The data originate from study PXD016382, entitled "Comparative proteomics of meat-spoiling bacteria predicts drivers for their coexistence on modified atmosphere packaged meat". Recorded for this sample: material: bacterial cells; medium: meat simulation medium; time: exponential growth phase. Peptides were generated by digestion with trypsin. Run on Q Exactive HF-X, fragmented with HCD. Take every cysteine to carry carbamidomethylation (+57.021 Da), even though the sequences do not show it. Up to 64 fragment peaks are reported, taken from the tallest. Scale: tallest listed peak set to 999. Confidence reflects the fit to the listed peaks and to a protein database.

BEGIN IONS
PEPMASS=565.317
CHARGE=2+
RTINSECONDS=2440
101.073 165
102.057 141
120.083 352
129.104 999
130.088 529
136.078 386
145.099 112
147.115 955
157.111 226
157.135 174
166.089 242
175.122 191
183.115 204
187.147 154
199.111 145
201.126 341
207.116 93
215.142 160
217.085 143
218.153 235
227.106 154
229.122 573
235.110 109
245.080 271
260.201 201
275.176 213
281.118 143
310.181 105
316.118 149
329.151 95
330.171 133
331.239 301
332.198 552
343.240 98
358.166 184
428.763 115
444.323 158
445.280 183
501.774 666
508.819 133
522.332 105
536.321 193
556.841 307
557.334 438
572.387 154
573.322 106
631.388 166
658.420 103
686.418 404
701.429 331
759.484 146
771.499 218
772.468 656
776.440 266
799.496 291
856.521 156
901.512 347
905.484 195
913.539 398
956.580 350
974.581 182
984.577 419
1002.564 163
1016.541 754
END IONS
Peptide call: EVEALEAAGIK, 95%
Molecular formula: C49H84N12O18 | Share of listed intensity explained: 32% | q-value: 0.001 | Source protein: 5-methyltetrahydropteroyltriglutamate--homocysteine methyltransferase (metE, A0AAW9K8C3) | Location: 591-601 | Organism: Carnobacterium maltaromaticum
Identified fragments: a1+ 102.06, y1-H2O+ 129.10, y1-NH3+ 130.09, y1+ 147.12, a2+ 201.13, b2+ 229.12, y2+ 260.20, internal EAAG 329.15, a3+ 330.17, b3+ 358.17, y7+ 701.43, y8+ 772.47, y9+ 901.51